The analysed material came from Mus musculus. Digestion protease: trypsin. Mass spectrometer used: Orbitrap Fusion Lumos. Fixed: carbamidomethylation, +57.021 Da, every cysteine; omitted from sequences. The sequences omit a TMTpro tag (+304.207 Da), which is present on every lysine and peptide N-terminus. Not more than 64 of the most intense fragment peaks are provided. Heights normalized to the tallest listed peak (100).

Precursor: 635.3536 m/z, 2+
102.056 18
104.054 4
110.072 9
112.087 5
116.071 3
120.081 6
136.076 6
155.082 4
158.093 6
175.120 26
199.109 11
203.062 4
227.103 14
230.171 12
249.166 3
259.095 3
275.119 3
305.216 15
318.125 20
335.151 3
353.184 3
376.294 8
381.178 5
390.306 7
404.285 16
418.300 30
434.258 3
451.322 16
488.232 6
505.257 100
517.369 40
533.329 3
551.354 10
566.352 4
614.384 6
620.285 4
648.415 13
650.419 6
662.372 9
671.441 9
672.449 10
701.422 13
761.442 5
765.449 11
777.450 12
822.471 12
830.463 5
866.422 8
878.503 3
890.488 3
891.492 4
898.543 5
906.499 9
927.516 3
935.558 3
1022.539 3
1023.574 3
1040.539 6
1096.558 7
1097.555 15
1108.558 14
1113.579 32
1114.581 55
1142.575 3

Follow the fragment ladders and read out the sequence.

Neutral precursor mass: 1268.693 Da, from m/z 635.3536 at charge 2+.

Reading from the C-terminal end, the y series starts at water plus a proton (19.018):
y1 175.120: +156.102 = R
y2 335.151: +160.031 = C(+57.02)
y4 505.257: +170.106 = a gap that could be A + V, or G + L/I
y5 620.285: +115.028 = D
y7 866.422: +246.137 = a gap that could be F + V
Step from the final y ion to the whole peptide (MH+): 403.28 = V with the terminal +304.21

b ions in order from the N-terminus, measured from a proton (1.007):
b1 404.285: +403.278 = V with the terminal +304.21
b2 551.354: +147.069 = F
b3 650.419: +99.065 = V
b4 765.449: +115.030 = D
b5 822.471: +57.022 = G
b6 935.558: +113.087 = L/I
Whole peptide (MH+, less water) minus the last b ion: 316.13 = a gap that could be C(+57.02) + R

The sequence assigned to this spectrum is VFVDGLCR, and its computed mass is 1268.687 Da. The mass differences alone cannot distinguish L from I.

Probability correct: 0.99
Ions assigned: imm(R-17) 112.087, imm(F) 120.081, y1-17 158.093, y1 175.120, cleaved tag 305.216, y2-17 318.125, y2 335.151, b1 404.285, y4-17 488.232, y4 505.257, b2 551.354, y5 620.285, b3 650.419, b4 765.449, b5 822.471, y7 866.422, b6 935.558